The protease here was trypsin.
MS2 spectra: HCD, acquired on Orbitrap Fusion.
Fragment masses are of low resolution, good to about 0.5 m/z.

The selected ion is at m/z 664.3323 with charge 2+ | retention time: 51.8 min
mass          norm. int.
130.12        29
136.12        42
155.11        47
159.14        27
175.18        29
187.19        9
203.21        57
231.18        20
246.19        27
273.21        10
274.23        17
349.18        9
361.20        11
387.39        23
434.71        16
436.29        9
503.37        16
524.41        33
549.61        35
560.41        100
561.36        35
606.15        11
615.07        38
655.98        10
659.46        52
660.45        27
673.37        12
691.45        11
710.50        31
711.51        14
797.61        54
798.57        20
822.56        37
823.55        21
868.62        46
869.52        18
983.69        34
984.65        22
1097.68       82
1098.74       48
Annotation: W immonium = 159.14 | y1 = 175.18 | a2 = 203.21 | b2 = 231.18 | y2 = 274.23 | y3 = 387.39 | y7(2+) = 434.71 | a5 = 503.37 | y4 = 524.41 | y9(2+) = 549.61 | y10-18(2+) = 606.15 | y10(2+) = 615.07 | y5 = 710.50 | y5+i = 711.51 | y6 = 797.61 | y6+i = 798.57 | y7 = 868.62 | y7+i = 869.52 | y8 = 983.69 | y8+i = 984.65 | y9 = 1097.68 | y9+i = 1098.74
Leading candidate: VMNDASWHLVR (0.99)
Mass error: -0.2 ppm | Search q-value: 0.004 | Measured neutral mass: 1326.650 Da | Order not fixed by the main ion series: none